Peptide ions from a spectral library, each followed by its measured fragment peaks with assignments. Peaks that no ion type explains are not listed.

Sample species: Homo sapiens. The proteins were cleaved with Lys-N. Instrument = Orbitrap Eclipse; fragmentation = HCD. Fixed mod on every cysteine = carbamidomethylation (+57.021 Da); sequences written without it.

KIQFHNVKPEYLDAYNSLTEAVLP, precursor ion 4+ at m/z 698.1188
120.081 14 imm. F
136.075 88 imm. Y
213.087 12 int TE-H2O
229.154 53 y2
231.097 30 int TE
278.114 10 int YN
302.135 22 int TEA
401.202 17 int TEAV
538.285 15 b13+++
561.964 15 b14+++
562.298 27 b14+++ isotope
611.338 12 b10++
618.280 14 int PEYLD
654.340 34 b16+++
683.347 55 b17+++
692.866 17 b11++
749.402 45 b12++
754.725 25 b19+++
806.923 30 b13++
842.446 100 b14++
867.483 37 b7
915.470 12 b15-NH3++
923.976 68 b15++
924.479 91 b15++ isotope
972.504 13 b16-NH3++
981.003 59 b16++
995.583 28 b8
1015.518 55 b17-H2O++
1024.514 59 b17++
1072.057 20 b18-H2O++
1081.075 25 b18++
1122.578 18 b19-H2O++
1123.078 31 b19-NH3++
1223.109 14 b21-NH3++
1231.618 19 b21++
Reliability: 99%

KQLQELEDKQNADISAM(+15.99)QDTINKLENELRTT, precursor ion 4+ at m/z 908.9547
120.081 43 b2-H2O++
240.134 22 b2-NH3
300.155 19 int ADI
490.296 27 y4
609.331 28 y10++
620.832 24 b10++
621.332 29 b10++ isotope
713.371 24 b12++
716.391 21 y12++
716.889 25 y12++ isotope
733.386 39 y6
770.884 34 b13++
862.427 70 y7
869.473 38 b7
892.962 36 prec-CH4SO++++
893.210 98 prec-CH4SO++++ isotope
893.458 100 prec-CH4SO++++ 2nd isotope
904.704 53 prec-NH3++++
904.951 83 prec-NH3++++ isotope
905.199 65 prec-NH3++++ 2nd isotope
911.450 18 y15++
958.492 22 y8-NH3
975.508 79 y8
984.489 39 b8
990.489 59 y17++
1015.032 24 y18-CH4SO++
1047.045 36 y18++
1088.512 21 y28+++
1103.587 25 y9
1112.585 32 b9
1126.219 24 y29+++
1126.555 66 y29+++ isotope
1140.064 33 y20++
1197.070 30 y21++
1217.647 40 y10
Reliability: 99%